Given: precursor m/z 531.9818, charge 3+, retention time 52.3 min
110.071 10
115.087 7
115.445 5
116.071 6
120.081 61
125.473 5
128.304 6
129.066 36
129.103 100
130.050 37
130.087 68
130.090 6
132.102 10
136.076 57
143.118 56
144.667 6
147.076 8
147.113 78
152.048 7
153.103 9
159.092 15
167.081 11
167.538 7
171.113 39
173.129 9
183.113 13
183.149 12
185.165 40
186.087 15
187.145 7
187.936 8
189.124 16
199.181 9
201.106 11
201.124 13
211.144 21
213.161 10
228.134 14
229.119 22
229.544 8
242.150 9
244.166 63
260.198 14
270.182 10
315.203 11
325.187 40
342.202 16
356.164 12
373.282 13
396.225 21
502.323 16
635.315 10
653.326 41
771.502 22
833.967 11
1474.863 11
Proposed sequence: PLNAEQVAGLVELLK (firm)
Precursor error: +6.1 ppm
Organism: Vibrio anguillarum
Residues whose order the peaks leave open: P1-L2, E5-Q6, V7-A8, G9-V11
Labelled peaks:
129.103 y1-H2O+
147.113 y1+
130.087 y1-NH3+
653.326 b6+
325.187 b3+
771.502 y7+
396.225 b4+
211.144 b2+
342.202 internal-LVE
502.323 y4+
260.198 y2+
228.134 internal-VAG
373.282 y3+
183.149 a2+
635.315 b6-H2O+
270.182 internal-GLV
242.150 internal-AGL
187.145 y3++

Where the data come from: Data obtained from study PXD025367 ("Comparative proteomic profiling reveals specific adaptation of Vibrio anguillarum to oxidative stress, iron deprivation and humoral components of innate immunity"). Taxonomy: Vibrio anguillarum. Enzyme: trypsin. Instrument = Q Exactive; fragmentation = HCD.